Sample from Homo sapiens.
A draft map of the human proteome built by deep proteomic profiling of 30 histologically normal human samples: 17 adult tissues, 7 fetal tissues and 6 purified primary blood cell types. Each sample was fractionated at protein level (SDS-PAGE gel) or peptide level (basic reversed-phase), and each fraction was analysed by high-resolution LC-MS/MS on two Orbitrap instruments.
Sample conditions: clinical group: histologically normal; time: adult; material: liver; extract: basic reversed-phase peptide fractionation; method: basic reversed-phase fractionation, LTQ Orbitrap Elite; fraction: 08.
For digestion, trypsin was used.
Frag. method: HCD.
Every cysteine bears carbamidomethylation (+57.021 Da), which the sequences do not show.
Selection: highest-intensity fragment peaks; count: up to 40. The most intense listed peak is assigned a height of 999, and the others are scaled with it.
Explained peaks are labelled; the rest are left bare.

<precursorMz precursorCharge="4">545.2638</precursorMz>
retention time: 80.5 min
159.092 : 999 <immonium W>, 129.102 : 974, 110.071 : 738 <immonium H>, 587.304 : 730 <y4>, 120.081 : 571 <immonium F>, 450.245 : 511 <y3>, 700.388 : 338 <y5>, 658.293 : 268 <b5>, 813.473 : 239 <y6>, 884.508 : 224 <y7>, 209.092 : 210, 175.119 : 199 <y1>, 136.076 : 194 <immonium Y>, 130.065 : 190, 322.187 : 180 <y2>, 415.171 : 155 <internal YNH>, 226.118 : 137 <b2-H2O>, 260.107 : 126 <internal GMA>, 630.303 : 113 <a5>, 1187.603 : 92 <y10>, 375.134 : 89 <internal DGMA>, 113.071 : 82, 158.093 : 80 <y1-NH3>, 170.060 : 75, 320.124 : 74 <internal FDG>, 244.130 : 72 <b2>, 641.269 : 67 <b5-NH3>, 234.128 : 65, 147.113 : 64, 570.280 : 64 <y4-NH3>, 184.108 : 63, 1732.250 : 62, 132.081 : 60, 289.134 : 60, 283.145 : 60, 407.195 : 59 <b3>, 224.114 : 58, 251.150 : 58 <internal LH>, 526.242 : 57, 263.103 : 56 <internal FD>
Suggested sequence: DKYNHWFDGMALLHQFR (95%)
Modifications: none | Theoretical neutral mass: 2177.0265 Da | Error: -0.2 ppm | Bonds covered: 11 of 16 | Protein: Carotenoid-cleaving dioxygenase, mitochondrial (BCO2, Q9BYV7) | Position in protein: 97-113 | Protein's organism: Homo sapiens | Precursor neutral mass: 2177.026 Da